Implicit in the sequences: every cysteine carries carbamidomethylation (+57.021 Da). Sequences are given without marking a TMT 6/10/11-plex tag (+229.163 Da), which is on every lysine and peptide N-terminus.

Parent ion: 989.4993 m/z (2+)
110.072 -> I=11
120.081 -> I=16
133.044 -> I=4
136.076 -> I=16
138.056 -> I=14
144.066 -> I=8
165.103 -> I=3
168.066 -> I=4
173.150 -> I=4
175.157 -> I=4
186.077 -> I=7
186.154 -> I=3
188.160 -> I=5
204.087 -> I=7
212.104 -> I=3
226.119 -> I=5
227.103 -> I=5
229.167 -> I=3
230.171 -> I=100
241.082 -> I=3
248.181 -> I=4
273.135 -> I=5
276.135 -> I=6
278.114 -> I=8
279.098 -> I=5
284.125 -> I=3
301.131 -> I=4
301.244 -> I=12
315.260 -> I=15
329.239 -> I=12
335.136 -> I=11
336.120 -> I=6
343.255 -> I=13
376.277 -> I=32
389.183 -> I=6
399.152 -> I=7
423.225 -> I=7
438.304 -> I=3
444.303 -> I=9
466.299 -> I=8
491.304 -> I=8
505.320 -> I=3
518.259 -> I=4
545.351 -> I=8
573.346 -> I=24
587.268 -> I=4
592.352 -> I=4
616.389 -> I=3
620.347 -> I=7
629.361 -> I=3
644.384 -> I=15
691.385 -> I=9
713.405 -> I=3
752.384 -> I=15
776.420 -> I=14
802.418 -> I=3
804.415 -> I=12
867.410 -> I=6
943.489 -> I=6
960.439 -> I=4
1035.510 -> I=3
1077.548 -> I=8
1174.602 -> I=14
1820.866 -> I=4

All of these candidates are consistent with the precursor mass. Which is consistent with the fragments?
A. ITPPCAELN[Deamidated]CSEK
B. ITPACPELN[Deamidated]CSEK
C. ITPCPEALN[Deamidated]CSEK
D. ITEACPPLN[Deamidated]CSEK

D, namely ITEACPPLN[Deamidated]CSEK. Matched b and y ions per candidate: 7 for A, 7 for B, 7 for C and 12 for D.

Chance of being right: 0.90
Ion assignments: 133.04 = imm(C(cam)) | 230.17 = whole tag | 315.26 = a1 | 343.26 = b1 | 376.28 = y1 | 423.23 = int(PPLN[Deamidated]) | 444.30 = b2 | 505.32 = y2 | 545.35 = a3 | 573.35 = b3 | 592.35 = y3 | 616.39 = a4 | 644.38 = b4 | 752.38 = y4 | 776.42 = a5 | 804.42 = b5 | 867.41 = y5 | 1077.55 = y7 | 1174.60 = y8